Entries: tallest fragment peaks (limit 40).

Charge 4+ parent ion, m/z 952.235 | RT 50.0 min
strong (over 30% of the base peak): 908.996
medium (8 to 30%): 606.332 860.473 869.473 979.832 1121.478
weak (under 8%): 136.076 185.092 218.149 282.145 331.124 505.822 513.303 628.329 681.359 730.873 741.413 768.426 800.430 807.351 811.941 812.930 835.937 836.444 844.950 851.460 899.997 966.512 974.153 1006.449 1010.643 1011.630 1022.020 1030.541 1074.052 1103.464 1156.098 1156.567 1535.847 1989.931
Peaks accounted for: 136.076 is imm Y | 185.092 is int. PS | 218.149 is y2 | 282.145 is int. PPS | 331.124 is int. SQD | 505.822 is y9^2 | 513.303 is b5 | 606.332 is y17^3 | 628.329 is b6 | 741.413 is b7 | 768.426 is y14^2 | 811.941 is y15^2 | 851.460 is b9-H2O | 860.473 is y16^2 | 869.473 is b9 | 899.997 is y17-H2O^2 | 908.996 is y17^2 | 979.832 is y28^3 | 1010.643 is y9 | 1022.020 is y19-NH3^2 | 1030.541 is y19^2 | 1074.052 is y20^2 | 1535.847 is y14 | 1989.931 is b20
First choice: DKVGLDLGAPPSGTTSYSQDPPSPSPEDERLPLALAK
Estimated probability: 0.90
Modifications: none
Calculated monoisotopic mass: 3804.9058 Da
Backbone bonds with an ion: 12 of 36
From protein: Semaphorin-4F (SEMA4F, O95754)
Location: 696-732
Precursor neutral mass: 3804.911 Da
Stretches of unproven order: D1-L5, G8-A9, P10-Y17, Q19-D20, P24-D28, E29-L35, A36-K37

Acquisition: The sample was sourced from Homo sapiens. Proteins were proteolysed with trypsin. Spectra were acquired by HCD fragmentation.